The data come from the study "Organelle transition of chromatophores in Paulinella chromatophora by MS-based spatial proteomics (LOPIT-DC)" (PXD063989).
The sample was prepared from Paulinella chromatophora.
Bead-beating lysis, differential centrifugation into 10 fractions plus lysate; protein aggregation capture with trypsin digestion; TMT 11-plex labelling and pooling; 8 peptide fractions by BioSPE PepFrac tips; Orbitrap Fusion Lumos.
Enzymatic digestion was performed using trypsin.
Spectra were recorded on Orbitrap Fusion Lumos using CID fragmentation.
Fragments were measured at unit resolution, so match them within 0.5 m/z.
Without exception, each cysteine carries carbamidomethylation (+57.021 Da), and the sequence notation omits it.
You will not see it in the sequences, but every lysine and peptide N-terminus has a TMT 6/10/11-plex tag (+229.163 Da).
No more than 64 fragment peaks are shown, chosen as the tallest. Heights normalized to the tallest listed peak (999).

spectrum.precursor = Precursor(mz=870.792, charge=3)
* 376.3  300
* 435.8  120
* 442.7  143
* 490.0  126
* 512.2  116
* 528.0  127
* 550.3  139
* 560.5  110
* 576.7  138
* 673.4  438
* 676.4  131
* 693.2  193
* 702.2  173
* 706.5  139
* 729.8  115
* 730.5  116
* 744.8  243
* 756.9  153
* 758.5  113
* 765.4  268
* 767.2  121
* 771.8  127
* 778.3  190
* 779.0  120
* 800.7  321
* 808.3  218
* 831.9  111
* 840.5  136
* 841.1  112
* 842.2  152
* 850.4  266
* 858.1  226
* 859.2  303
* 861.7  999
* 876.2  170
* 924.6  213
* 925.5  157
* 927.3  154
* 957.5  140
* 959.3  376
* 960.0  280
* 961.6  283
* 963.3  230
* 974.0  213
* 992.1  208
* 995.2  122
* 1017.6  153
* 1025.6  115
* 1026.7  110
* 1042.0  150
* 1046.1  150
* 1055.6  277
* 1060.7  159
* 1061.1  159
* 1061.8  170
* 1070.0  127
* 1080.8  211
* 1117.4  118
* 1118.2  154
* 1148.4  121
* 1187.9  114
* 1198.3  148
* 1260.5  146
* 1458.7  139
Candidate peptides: {"GEFINAGQIDALAAM[+15.9949]VADSNK with an M+1 precursor": "50%", "GEFINAGQIDALAAM[+15.9949]VADSN[+0.9840]K": "15%"}
A deamidated peptide is hard to tell from a heavier isotope of the unmodified one.
Precursor neutral mass: 2609.354 Da (M+1 peak)
Matched peaks (best match): y1 376.3, y8 1080.8, y9 2+ 576.7, b4 676.4, b6 861.7, b11 2+ 673.4, b14 2+ 800.7, b17 2+ 960.0, b19 2+ 1060.7, y3-NH3 560.5